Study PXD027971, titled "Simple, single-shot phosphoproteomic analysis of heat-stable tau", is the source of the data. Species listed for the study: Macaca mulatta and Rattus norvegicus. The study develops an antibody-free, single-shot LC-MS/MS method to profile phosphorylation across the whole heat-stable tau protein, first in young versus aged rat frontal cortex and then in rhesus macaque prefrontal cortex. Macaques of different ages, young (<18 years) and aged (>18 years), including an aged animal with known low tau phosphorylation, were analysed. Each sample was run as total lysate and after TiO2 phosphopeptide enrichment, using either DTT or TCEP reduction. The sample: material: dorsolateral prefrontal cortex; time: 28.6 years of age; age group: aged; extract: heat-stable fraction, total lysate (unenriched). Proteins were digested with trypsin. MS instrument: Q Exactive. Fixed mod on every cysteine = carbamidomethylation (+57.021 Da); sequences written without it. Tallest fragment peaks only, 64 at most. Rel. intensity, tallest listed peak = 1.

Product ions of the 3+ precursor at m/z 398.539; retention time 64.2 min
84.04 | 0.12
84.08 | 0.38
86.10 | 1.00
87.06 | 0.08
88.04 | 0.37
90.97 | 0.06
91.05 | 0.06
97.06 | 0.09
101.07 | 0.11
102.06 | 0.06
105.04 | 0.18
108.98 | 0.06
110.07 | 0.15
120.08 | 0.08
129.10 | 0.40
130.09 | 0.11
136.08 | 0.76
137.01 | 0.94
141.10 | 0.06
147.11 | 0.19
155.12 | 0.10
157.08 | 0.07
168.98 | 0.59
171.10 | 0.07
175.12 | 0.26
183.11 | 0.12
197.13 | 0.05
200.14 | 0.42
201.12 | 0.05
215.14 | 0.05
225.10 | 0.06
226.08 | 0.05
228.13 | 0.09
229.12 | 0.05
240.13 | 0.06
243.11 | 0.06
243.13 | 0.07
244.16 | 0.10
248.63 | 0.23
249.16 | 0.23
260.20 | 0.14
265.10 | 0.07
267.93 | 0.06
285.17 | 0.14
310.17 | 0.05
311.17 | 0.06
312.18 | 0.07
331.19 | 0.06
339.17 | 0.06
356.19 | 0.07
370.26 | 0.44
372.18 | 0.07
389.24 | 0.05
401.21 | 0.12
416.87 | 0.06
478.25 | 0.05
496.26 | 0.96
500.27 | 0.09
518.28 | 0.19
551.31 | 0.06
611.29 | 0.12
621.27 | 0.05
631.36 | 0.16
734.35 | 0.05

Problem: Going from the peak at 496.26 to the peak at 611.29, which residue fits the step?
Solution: Difference 115.03, in line with aspartate (D) (residue mass 115.03).

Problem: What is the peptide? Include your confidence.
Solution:
1. NLQNLDPSHR (99%)

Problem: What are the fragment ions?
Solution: 84.04 (Imm-Q-NH3) | 86.10 (Imm-L/I) | 87.06 (a1) | 88.04 (Imm-D) | 101.07 (Imm-Q) | 110.07 (Imm-H) | 175.12 (y1) | 200.14 (a2) | 228.13 (b2) | 248.63 (y4²⁺) | 312.18 (y2) | 339.17 (b3-NH3) | 356.19 (b3) | 478.25 (y4-H2O) | 496.26 (y4) | 611.29 (y5)